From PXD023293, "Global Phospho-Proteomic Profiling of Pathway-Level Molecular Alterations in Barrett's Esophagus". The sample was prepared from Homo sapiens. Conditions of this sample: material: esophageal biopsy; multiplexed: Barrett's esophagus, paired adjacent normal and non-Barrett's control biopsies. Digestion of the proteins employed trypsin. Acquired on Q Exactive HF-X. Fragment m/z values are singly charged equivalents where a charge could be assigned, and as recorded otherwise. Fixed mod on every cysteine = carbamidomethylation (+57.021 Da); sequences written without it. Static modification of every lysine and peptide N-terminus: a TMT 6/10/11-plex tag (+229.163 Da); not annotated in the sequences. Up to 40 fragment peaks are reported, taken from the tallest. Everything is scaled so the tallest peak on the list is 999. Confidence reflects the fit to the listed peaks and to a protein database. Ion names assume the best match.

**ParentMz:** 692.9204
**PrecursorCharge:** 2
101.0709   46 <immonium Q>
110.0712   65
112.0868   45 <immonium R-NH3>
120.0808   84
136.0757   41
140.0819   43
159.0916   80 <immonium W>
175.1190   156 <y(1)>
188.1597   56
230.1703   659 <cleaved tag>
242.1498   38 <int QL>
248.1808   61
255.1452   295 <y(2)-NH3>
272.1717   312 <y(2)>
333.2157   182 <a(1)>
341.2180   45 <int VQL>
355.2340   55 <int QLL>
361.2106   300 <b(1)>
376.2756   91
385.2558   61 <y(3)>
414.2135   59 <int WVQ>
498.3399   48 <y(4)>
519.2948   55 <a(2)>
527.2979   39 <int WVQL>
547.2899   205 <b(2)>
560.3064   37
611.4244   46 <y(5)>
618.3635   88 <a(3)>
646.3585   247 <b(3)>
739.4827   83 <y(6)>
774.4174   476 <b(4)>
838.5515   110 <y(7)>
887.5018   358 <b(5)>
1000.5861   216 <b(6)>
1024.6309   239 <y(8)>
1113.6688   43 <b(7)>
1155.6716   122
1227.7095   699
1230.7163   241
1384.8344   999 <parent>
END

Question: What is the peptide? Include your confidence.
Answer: {"MWVQLLIPR": "99%"}

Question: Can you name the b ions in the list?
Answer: b1, b2, b3, b4, b5, b6 and b7.

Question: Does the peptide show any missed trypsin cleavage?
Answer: None.

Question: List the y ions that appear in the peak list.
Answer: y1, y2, y3, y4, y5, y6, y7 and y8.